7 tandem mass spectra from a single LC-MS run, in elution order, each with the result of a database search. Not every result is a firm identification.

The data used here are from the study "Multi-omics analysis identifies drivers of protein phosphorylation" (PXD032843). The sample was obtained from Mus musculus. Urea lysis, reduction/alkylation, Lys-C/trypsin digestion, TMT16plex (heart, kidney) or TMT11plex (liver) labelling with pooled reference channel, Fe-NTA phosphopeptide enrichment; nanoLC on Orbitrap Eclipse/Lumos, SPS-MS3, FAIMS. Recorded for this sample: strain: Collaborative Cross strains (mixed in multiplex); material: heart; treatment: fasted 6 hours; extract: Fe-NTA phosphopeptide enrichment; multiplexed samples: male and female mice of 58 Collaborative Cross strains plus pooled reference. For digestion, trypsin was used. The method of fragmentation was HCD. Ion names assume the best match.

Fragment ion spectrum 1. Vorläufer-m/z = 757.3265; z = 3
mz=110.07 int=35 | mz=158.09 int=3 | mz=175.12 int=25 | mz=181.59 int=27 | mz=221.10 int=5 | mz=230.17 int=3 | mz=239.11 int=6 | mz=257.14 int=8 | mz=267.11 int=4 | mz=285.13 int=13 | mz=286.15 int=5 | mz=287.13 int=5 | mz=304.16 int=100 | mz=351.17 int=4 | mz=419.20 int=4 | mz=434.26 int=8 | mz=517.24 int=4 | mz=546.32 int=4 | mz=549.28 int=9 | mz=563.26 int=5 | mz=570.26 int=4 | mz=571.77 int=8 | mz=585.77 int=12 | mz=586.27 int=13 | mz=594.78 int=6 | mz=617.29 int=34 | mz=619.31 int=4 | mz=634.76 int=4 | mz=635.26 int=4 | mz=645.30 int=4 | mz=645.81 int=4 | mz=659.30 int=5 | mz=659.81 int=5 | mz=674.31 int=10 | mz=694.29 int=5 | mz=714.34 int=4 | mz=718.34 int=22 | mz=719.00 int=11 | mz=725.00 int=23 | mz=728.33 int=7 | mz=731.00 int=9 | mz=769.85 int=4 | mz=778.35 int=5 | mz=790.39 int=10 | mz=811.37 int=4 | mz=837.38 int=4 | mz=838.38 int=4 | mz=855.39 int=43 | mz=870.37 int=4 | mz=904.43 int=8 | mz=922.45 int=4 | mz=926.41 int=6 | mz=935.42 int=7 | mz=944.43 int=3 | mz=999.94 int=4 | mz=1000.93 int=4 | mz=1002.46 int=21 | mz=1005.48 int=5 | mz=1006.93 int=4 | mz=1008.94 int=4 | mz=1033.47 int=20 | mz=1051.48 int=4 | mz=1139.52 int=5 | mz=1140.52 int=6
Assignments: 110.07: imm(H); 158.09: y1-NH3; 175.12: y1; 221.10: internal HT-H2O; 239.11: internal HT; 257.14: internal HF-CO; 267.11: internal EH; 285.13: internal HF; 286.15: y2-H2O; 287.13: y2-NH3; 304.16: y2; 434.26: b1; 549.28: b2; 570.26: y9^2+; 585.77: b8-H3PO4^2+; 586.27: b8-H3PO4^2+ isotope; 617.29: y5; 634.76: b8^2+; 635.26: b8^2+ isotope; 659.30: b9-H3PO4^2+; 659.81: b9-H3PO4^2+ isotope; 718.34: y6; 778.35: b11-H3PO4^2+; 790.39: b5-H3PO4; 837.38: y7-H2O; 838.38: y7-H2O isotope; 855.39: y7; 904.43: b6-H3PO4; 1002.46: y8; 1033.47: b7-H3PO4; 1139.52: y9; 1140.52: y9 isotope
Matches:
  (+304.21)-EDS(+79.97)TANEHFHTPTDER - likely, 70%
  (+304.21)-EDST(+79.97)ANEHFHTPTDER - long shot, 25%

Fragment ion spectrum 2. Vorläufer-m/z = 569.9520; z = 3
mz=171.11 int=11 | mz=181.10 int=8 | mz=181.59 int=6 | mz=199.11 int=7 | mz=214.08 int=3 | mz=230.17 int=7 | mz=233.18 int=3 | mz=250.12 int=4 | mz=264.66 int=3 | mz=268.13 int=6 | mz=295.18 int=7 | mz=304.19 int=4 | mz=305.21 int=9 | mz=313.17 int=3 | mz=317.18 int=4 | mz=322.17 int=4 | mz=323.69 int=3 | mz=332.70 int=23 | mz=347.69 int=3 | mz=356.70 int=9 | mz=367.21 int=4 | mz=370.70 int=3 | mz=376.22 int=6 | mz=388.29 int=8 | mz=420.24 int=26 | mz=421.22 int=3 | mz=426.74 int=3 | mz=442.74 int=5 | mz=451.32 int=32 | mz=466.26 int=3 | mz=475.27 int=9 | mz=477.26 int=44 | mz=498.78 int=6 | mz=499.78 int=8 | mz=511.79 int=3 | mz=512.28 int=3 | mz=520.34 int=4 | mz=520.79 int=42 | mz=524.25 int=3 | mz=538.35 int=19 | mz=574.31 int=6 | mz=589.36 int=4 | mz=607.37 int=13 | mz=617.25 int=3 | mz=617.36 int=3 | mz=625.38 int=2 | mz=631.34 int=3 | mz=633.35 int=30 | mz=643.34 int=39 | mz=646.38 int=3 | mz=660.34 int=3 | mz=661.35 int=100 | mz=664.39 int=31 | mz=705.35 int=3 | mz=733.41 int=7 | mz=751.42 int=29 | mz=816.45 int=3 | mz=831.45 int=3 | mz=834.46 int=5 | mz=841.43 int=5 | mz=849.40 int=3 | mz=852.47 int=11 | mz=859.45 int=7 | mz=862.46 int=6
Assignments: 171.11: internal PT-CO; 181.10: internal PT-H2O; 199.11: internal PT; 304.19: y3-H3PO4^2+; 305.21: tag ion; 332.70: y4-H3PO4^2+; 376.22: y5-H3PO4^2+; 420.24: b1; 426.74: y6-H3PO4^2+; 451.32: y1; 475.27: y7-H3PO4^2+; 477.26: b2; 520.34: y2-H2O; 524.25: y7^2+; 538.35: y2; 574.31: b3; 607.37: y3-H3PO4; 633.35: a4; 643.34: b4-H2O; 661.35: b4; 664.39: y4-H3PO4; 705.35: y3; 751.42: y5-H3PO4; 831.45: a6; 841.43: b6-H2O; 849.40: y5; 852.47: y6-H3PO4; 859.45: b6
Matches:
  (+304.21)-DGPSPTSGS(+79.97)SK(+304.21) - near certain, 98%
Source protein: Ryanodine receptor 2 (Ryr2, E9Q401) | Residues: 2359-2369

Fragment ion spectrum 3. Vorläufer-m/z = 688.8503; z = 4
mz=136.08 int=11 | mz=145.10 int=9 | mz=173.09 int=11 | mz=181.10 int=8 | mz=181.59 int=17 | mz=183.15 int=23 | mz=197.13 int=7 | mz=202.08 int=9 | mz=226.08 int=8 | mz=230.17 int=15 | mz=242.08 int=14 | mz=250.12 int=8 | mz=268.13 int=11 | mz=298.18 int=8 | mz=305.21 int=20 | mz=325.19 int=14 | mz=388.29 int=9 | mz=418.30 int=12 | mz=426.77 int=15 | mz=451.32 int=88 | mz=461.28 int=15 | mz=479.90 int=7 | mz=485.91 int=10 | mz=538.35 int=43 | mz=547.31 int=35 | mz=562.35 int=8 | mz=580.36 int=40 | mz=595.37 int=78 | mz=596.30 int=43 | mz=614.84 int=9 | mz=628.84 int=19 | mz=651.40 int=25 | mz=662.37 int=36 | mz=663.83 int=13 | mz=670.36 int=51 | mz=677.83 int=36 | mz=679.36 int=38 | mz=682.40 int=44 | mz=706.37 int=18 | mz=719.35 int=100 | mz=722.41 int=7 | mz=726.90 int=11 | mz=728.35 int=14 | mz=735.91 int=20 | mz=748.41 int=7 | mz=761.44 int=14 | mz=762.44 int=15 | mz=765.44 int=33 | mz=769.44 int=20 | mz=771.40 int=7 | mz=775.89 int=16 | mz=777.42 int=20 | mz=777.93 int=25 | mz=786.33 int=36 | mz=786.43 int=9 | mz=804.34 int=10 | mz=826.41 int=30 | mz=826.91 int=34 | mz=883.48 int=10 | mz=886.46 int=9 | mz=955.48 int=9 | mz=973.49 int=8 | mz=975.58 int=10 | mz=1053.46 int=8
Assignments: 136.08: imm(Y); 145.10: internal TA-CO; 173.09: internal TA; 202.08: internal NS; 305.21: tag ion; 426.77: b2^2+; 451.32: y1; 461.28: b3-H3PO4^2+; 538.35: y2; 547.31: b5-H3PO4^2+; 595.37: y3; 596.30: b5^2+; 628.84: b6-H3PO4^2+; 677.83: b6^2+; 679.36: b7-H3PO4^2+; 682.40: y4; 719.35: b7-H2O^2+; 728.35: b7^2+; 735.91: b8-H3PO4^2+; 769.44: y5; 775.89: b8-H2O^2+; 786.43: b9-H3PO4^2+; 826.41: b9-H2O^2+; 826.91: b9-H2O^2+ isotope; 883.48: y6; 886.46: b11-H3PO4^2+
Matches:
  (+304.21)-K(+304.21)DS(+79.97)GDYTITAENSSGSK(+304.21) - near certain, 99%
Source protein: Titin (Ttn, A2ASS6) | Residues: 21150-21166

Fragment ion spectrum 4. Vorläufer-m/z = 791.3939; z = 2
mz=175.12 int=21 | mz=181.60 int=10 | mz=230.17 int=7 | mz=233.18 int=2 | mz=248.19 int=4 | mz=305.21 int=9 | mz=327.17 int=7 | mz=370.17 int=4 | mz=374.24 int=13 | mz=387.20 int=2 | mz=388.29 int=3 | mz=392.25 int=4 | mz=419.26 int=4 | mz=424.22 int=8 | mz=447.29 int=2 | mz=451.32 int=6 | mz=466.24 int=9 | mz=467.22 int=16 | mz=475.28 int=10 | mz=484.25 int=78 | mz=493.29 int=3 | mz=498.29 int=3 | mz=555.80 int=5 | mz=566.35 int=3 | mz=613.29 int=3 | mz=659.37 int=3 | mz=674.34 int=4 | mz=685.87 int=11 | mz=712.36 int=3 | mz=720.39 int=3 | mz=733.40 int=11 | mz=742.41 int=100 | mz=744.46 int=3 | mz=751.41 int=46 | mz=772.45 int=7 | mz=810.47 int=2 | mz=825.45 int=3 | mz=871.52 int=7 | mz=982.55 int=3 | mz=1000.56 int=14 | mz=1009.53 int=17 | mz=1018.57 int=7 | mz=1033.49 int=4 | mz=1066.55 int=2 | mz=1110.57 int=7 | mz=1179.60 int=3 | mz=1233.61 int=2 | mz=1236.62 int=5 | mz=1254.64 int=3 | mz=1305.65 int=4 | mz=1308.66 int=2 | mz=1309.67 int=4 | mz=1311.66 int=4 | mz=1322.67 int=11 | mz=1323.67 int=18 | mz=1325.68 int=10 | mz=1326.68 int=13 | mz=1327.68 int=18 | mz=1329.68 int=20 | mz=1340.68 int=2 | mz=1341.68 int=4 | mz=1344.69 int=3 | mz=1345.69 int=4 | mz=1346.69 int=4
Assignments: 175.12: y1; 305.21: tag ion; 370.17: y3-NH3; 387.20: y3; 466.24: y4-H2O; 467.22: y4-NH3; 475.28: b2-H3PO4; 484.25: y4; 613.29: y5; 659.37: b4-H3PO4; 712.36: y6; 742.41: precursor-H3PO4^2+; 772.45: b5-H3PO4; 825.45: y7; 871.52: b6-H3PO4; 1000.56: b7-H3PO4; 1009.53: y9; 1110.57: y10
Matches:
  (+304.21)-S(+79.97)TPSLVEPPDR - very likely, 90%
  (+304.21)-ST(+79.97)PSLVEPPDR - long shot, 10%
Source protein: A-kinase anchor protein 6 (Akap6, Q2VEB4) | Residues: 423-433

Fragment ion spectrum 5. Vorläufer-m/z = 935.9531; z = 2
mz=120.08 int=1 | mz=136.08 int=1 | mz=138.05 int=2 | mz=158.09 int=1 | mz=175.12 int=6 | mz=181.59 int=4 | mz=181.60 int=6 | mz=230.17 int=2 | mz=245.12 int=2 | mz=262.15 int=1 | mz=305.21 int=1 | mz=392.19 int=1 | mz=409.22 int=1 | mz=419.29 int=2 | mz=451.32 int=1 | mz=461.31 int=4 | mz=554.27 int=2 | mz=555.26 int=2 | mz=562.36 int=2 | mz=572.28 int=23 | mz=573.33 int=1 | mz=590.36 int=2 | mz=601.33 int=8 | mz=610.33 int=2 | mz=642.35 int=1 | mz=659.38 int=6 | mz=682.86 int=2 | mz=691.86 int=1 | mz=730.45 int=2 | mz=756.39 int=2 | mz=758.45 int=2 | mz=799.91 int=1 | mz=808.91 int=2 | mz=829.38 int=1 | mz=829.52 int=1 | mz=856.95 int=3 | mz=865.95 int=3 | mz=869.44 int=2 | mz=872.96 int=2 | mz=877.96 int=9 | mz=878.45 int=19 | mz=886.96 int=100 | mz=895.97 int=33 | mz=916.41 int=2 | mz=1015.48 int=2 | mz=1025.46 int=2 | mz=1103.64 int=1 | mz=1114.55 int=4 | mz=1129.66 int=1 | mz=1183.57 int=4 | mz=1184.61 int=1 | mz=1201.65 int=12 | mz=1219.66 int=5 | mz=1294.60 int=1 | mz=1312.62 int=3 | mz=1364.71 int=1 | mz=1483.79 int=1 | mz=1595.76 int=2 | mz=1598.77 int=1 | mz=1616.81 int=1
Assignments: 120.08: imm(F); 136.08: imm(Y); 158.09: y1-NH3; 175.12: y1; 245.12: y2-NH3; 262.15: y2; 305.21: tag ion; 392.19: y3-NH3; 409.22: y3; 461.31: b1; 554.27: y4-H2O; 555.26: y4-NH3; 562.36: a2; 572.28: y4; 573.33: b2-NH3; 590.36: b2; 601.33: b9-H3PO4^2+; 659.38: b3-H3PO4; 682.86: b10-H3PO4^2+; 756.39: b11-H3PO4^2+; 758.45: b4-H3PO4; 799.91: b12-H3PO4^2+; 829.38: y7; 886.96: precursor-H3PO4^2+; 916.41: y8; 1015.48: y9; 1114.55: y10; 1183.57: y11-H3PO4; 1201.65: b9-H3PO4; 1312.62: y12-H3PO4; 1364.71: b10-H3PO4
Matches:
  (+304.21)-RES(+79.97)VVSAADYFSR - near certain, 99%
Source protein: Leucine-rich repeat flightless-interacting protein 2 (Lrrfip2, A0A668KLE1) | Residues: 259-271

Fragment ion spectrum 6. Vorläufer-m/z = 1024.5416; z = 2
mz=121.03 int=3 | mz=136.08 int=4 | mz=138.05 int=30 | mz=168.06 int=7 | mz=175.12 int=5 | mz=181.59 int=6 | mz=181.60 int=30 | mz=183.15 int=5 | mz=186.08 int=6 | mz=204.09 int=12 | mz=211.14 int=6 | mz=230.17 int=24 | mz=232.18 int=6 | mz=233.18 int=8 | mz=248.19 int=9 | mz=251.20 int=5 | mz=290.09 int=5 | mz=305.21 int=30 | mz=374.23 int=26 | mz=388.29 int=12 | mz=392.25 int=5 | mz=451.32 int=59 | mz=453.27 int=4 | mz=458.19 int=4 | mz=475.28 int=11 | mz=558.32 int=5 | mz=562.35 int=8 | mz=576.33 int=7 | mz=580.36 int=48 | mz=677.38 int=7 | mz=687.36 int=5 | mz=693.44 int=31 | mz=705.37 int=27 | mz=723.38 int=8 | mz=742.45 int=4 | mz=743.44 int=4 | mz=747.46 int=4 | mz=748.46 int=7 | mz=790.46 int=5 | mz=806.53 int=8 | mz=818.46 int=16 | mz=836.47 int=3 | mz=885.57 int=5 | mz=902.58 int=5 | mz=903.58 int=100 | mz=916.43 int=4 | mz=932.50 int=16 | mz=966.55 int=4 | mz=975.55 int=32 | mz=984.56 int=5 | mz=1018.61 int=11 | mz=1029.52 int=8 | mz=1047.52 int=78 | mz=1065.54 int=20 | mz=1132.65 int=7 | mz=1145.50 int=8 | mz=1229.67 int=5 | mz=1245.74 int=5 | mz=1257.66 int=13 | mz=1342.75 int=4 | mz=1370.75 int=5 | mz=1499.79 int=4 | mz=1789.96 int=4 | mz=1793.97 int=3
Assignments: 183.15: internal PL-CO; 211.14: internal PL; 305.21: tag ion; 392.25: b1; 451.32: y1; 453.27: internal PLIE; 475.28: b2-H3PO4; 558.32: y7-NH3^2+; 562.35: y2-H2O; 576.33: b3-H3PO4; 580.36: y2; 693.44: y3; 705.37: b4-H3PO4; 806.53: y4; 818.46: b5-H3PO4; 885.57: y5-H2O; 903.58: y5; 916.43: b5; 932.50: b6-H3PO4; 975.55: precursor-H3PO4^2+; 1018.61: y6; 1047.52: b7-H3PO4; 1132.65: y7; 1145.50: b7; 1245.74: y8; 1257.66: b9-H3PO4; 1370.75: b10-H3PO4; 1499.79: b11-H3PO4
Matches:
  (+304.21)-ST(+79.97)TELNDPLIEK(+304.21) - toss-up, 45%
  (+304.21)-STT(+79.97)ELNDPLIEK(+304.21) - long shot, 35%
  (+304.21)-S(+79.97)TTELNDPLIEK(+304.21) - long shot, 20%
Source protein: LIM domain only 7 (Lmo7, A0AAQ4VMW3) | Residues: 1460-1471

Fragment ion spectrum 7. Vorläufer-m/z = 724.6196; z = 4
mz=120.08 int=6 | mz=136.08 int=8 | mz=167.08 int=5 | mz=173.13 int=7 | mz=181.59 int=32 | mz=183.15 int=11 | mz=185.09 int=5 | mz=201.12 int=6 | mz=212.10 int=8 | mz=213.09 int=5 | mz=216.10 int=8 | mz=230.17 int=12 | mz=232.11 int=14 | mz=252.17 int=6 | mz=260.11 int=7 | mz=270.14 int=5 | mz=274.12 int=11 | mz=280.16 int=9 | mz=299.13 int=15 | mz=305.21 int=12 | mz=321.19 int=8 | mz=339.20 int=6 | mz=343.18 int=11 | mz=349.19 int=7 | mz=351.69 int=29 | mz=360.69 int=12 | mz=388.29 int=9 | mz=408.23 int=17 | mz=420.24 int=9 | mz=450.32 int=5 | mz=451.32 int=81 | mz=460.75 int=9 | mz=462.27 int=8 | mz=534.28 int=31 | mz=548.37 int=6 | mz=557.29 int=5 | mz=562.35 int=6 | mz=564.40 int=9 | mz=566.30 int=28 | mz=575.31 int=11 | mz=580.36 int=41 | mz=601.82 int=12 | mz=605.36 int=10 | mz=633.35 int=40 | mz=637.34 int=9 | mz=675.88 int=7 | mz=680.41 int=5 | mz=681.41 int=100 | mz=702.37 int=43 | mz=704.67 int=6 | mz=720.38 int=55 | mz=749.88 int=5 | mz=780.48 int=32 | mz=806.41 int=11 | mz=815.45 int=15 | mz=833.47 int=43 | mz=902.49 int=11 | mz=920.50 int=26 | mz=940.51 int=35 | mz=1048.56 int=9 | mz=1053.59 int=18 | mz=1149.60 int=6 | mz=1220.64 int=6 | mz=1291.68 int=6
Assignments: 173.13: internal SL-CO; 201.12: internal SL; 216.10: internal SQ; 232.11: internal C(+57.02)V-CO; 260.11: internal C(+57.02)V; 274.12: internal LC(+57.02); 305.21: tag ion; 420.24: b1; 451.32: y1; 534.28: b2; 562.35: y2-H2O; 580.36: y2; 605.36: a3; 633.35: b3; 681.41: y3; 702.37: b4-H2O; 720.38: b4; 780.48: y4; 815.45: b5-H2O; 833.47: b5; 902.49: b6-H2O; 920.50: b6; 940.51: y5; 1048.56: b7; 1053.59: y6; 1149.60: b8; 1220.64: b9; 1291.68: b10
Matches:
  (+304.21)-DNVSLSQTAASSS(+79.97)PILC(+57.02)VTEK(+304.21) - toss-up, 45%
  (+304.21)-DNVSLSQTAASS(+79.97)SPILC(+57.02)VTEK(+304.21) - long shot, 25%
  (+304.21)-DNVSLSQTAAS(+79.97)SSPILC(+57.02)VTEK(+304.21) - long shot, 25%